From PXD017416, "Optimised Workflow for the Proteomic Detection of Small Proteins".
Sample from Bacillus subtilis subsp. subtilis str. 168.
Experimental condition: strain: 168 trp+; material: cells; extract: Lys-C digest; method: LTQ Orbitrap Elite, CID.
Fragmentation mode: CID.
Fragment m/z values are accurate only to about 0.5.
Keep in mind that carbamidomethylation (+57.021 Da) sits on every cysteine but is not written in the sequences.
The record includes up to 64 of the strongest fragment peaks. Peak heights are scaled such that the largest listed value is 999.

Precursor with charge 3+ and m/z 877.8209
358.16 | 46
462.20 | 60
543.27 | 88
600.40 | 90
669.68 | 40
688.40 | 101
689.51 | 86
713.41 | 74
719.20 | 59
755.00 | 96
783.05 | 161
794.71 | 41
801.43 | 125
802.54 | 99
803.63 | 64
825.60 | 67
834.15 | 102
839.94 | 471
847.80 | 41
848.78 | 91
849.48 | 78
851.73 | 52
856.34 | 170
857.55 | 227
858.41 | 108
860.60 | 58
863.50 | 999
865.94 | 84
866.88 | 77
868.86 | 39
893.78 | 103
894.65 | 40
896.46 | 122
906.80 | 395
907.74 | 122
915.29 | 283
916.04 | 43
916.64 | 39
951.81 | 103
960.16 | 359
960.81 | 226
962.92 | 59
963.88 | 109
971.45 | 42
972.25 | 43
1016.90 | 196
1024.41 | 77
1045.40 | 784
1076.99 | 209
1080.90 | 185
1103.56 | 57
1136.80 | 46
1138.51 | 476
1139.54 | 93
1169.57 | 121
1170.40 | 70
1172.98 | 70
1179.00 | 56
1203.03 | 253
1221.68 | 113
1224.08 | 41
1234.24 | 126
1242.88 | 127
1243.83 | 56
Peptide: (carb)-ALEDAGIQIIQVDEPALREGLPLK (toss-up)
Precursor neutral mass: 2630.441 Da
Fragment assignments: b5 (543.27), b6 (600.40), y12 2+ (669.68), b7 (713.41), y13 2+ (719.20), y14 2+ (783.05), y15 2+ or y23 3+ (839.94), y16 2+ (896.46), y17 2+ (960.16), y18 2+ (1016.90), y19 2+ (1045.40), y20 2+ (1080.90), y21 2+ or b21 2+ (1138.51), y22 2+ (1203.03), b23-H2O 2+ (1234.24)